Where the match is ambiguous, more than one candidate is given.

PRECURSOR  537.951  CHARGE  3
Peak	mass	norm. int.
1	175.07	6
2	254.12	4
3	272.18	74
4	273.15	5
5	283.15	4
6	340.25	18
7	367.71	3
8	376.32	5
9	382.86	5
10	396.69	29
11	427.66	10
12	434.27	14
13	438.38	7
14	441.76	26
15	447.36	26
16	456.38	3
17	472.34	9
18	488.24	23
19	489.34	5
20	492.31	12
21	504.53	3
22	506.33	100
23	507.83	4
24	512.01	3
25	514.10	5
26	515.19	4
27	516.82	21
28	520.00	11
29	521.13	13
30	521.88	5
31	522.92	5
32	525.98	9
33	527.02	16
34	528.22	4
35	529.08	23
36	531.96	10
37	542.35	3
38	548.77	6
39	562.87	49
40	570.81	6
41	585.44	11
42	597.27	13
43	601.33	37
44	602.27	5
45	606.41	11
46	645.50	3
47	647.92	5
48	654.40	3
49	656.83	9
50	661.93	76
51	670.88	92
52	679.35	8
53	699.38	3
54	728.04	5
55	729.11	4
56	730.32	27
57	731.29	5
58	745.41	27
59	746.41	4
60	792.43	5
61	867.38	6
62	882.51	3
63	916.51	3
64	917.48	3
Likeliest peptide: (+229.16)-LEIC(+57.02)HEISEPR
Certainty: 0.99
Modifications: a TMT 6/10/11-plex tag on the N-terminus and carbamidomethylation on C4 | Chemical formula: C66[13C]4H115N18[15N]O22S | Monoisotopic mass: 1610.8289 Da | Backbone bonds with an ion: 9 of 10 | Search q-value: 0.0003 | Protein: Stonin-2 (STON2, Q8WXE9) | Residues: 476-486 | Order not shown by the fragments: L1-E2
Fragment assignments: y1+ = 175.07; y2+ = 272.18; y4+ = 488.24; y5+ = 601.33; y6+ = 730.32; y7+ = 867.38; y7++ = 434.27; y9++ = 570.81; b2+ = 472.34; b3+ = 585.44; b4+ = 745.41; b5+ = 882.51; b5++ = 441.76; b6++ = 506.33; b7++ = 562.87; b8++ = 606.41; b9++ = 670.88; y2-H2O+ = 254.12; b8-H2O++ = 597.27; b9-H2O++ = 661.93; prec-H2O+++ = 531.96; y4+ M+1 = 489.34; y5+ M+1 = 602.27; y6+ M+1 = 731.29; b4+ M+1 = 746.41

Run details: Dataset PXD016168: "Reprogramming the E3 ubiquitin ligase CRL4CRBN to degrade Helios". The sample is from Homo sapiens. Experimental condition: run type: fraction series; strain: Jurkat; material: cells; health: T-cell acute lymphoblastic leukemia cell line; time: 4 hours; tmt channels: vehicle (DMSO) x3, ALV1 1 µM, ALV2 1 µM; fraction: 5. Digestion of the proteins employed trypsin. Spectra were acquired by CID fragmentation; the instrument was Orbitrap Fusion Lumos. Expect fragment mass errors of up to 0.5 m/z.